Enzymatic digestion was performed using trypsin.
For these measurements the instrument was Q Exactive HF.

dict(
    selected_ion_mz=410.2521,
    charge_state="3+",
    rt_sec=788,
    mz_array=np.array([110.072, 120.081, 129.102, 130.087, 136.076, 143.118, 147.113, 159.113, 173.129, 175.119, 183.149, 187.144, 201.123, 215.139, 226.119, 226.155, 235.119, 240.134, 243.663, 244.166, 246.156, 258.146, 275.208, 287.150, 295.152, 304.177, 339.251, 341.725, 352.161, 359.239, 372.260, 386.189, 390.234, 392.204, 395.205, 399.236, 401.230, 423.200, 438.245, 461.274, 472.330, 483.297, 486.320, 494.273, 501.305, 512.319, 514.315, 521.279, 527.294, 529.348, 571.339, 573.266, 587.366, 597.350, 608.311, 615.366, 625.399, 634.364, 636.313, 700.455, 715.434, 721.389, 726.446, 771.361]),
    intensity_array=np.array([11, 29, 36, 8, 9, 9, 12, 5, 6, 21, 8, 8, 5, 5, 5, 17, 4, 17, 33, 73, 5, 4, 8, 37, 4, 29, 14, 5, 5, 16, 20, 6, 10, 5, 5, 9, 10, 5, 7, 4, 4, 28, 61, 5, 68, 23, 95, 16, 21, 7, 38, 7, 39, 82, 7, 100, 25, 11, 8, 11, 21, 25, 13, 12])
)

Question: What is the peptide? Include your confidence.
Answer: FRPITIEKPK
Confidence: 99%

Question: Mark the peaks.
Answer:
120.081	imm(F)
129.102	y(1)-H2O
130.087	y(1)-NH3
147.113	y(1)
187.144	internal-IT-CO
215.139	internal-IT
226.155	y(2)-H2O
240.134	internal-EK-H2O
244.166	y(2)
258.146	internal-EK
287.150	b(2)-NH3
304.177	b(2)
372.260	y(3)
401.230	b(3)
483.297	y(4)-H2O
486.320	a(4)
501.305	y(4)
514.315	b(4)
587.366	a(5)
597.350	b(5)-H2O
615.366	b(5)
715.434	y(6)
Probable co-eluting peptide: FNDESLMDKK, charge 3, m/z 409.53; its peaks: y(2) 275.208, y(3) 390.234, y(4) 521.279, y(5) 634.364, y(6) 721.389